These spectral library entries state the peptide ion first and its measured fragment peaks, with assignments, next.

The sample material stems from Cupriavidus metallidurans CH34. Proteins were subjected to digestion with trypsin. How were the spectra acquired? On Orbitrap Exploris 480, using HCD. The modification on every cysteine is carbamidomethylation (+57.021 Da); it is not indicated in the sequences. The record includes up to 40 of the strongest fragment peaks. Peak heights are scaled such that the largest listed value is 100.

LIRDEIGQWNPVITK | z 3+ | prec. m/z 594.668
157.134	29	?
159.076	13	?
159.092	100	imm W
169.097	17	?
169.134	19	internal PV-CO
175.118	44	?
183.149	13	?
197.128	26	internal PV
203.102	12	?
229.117	22	?
233.166	13	?
248.161	35	y2
251.103	19	?
288.203	95	?
301.130	14	internal WN
310.211	15	internal PVI
356.720	22	?
361.245	18	y3
557.368	71	y5
599.354	16	a5
627.345	67	b5
645.348	34	?
658.313	16	?
671.405	19	y6
684.856	14	?
694.881	24	?
730.410	22	?
740.428	20	b6
776.408	13	?
797.447	40	b7
798.439	17	?
833.927	25	?
857.491	22	y7
897.513	26	a8
915.515	16	?
925.507	68	b8
1002.486	15	?
1101.548	14	?
1264.615	13	?
1379.656	15	?
Match probability: 99%

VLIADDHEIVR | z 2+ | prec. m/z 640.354
147.113	7	?
157.134	9	?
158.093	10	y1-NH3
170.092	5	?
175.119	23	y1
180.102	8	?
185.164	98	a2
186.087	7	?
199.180	18	internal LI-CO
213.159	78	b2
227.176	7	internal LI
244.165	8	?
274.188	8	y2
327.189	7	y5^2
384.705	6	y6^2
387.271	11	y3
419.229	6	?
442.218	15	y7^2
468.731	7	y8-H2O^2
477.734	38	y8^2
516.316	9	y4
516.759	7	?
517.253	12	?
517.762	11	?
534.278	32	y9^2
568.206	8	?
590.819	7	y10^2
653.372	53	y5
681.286	7	?
768.398	30	y6
794.367	7	?
883.420	39	y7
893.429	6	b8
936.452	12	y8-H2O
954.461	100	y8
1033.511	9	?
1050.525	6	y9-NH3
1066.495	7	?
1067.547	69	y9
1180.628	6	y10
Match probability: 99%

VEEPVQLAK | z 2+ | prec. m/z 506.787
110.071	5	?
120.081	10	?
129.102	29	y1-H2O
130.086	8	y1-NH3
136.075	6	?
147.113	29	y1
169.133	7	?
185.092	8	?
201.123	73	a2
213.087	60	?
218.150	9	y2
221.128	4	?
228.134	5	internal VQ
229.118	59	b2
231.097	4	internal EE-CO
241.081	4	internal EE-H2O
242.149	4	internal QL
259.093	6	internal EE
276.170	12	?
294.181	100	?
323.146	5	?
325.187	29	internal PVQ
328.210	13	y6^2
331.234	12	y3
360.155	19	?
378.165	5	?
409.208	20	?
436.221	13	?
438.271	10	internal PVQL
441.282	4	y4-H2O
442.265	10	y4-NH3
459.292	14	y4
488.250	6	?
509.309	5	internal PVQLA
549.301	4	?
558.362	7	y5
655.413	46	y6
766.446	14	y7-H2O
784.457	14	y7
913.501	14	y8
Match probability: 99%

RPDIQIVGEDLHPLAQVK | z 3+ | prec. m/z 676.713
166.061	14	?
175.118	13	?
211.143	11	internal PL
215.137	13	?
246.180	12	y2
251.100	11	?
251.151	13	internal LH
254.159	10	b2
282.181	14	internal PLA
305.667	9	b5^2
331.141	11	?
369.187	21	b3
396.739	14	y7^2
400.161	17	?
410.240	25	internal PLAQ
418.172	10	?
445.279	14	y4
482.268	11	b4
509.309	15	?
610.330	37	b5
655.414	100	y6
687.366	20	b12^2
687.856	14	?
695.413	12	a6
723.422	28	b6
724.410	11	?
770.496	14	?
792.452	16	y7
822.477	11	b7
827.940	12	b15^2
828.444	15	b15^2 13C
869.546	12	?
879.495	10	b8
891.966	10	b16^2
1123.574	88	b10
1206.640	11	y11
1208.652	9	a11
1236.659	43	b11
1238.649	12	?
1373.707	13	b12
Match probability: 99%